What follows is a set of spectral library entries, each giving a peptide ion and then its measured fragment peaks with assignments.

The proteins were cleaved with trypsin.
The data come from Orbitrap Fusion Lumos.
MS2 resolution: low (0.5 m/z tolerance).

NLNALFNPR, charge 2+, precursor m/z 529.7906
#1 954.56 = 2632
#2 937.66 = 386
#3 915.60 = 347
#4 831.50 = 10000 <y(7)>
#5 814.49 = 733 <y(7)-17>
#6 800.49 = 464
#7 732.49 = 361
#8 717.45 = 3413 <y(6)>
#9 686.33 = 275
#10 671.42 = 278
#11 656.40 = 319 <b(6)-17>
#12 646.38 = 2749 <y(5)>
#13 596.40 = 623
#14 533.28 = 2817 <y(4)>
#15 521.38 = 385
#16 512.21 = 720
#17 511.25 = 371
#18 501.35 = 349
#19 498.30 = 318 <a(5)>
#20 489.91 = 311
#21 486.11 = 303
#22 485.19 = 443
#23 474.22 = 377
#24 469.07 = 687
#25 468.19 = 307
#26 455.42 = 306
#27 429.15 = 314
#28 416.35 = 301 <y(7)^2>
#29 413.20 = 718 <b(4)>
#30 400.25 = 311
#31 386.20 = 702 <y(3)>
#32 351.04 = 470
#33 349.14 = 410
#34 342.19 = 528 <b(3)>
#35 299.05 = 413
#36 272.18 = 479 <y(2)>
#37 228.24 = 1071 <b(2)>
#38 211.26 = 294 <b(2)-17>
#39 200.15 = 2554 <a(2)>
#40 183.15 = 404
P(correct): 0.99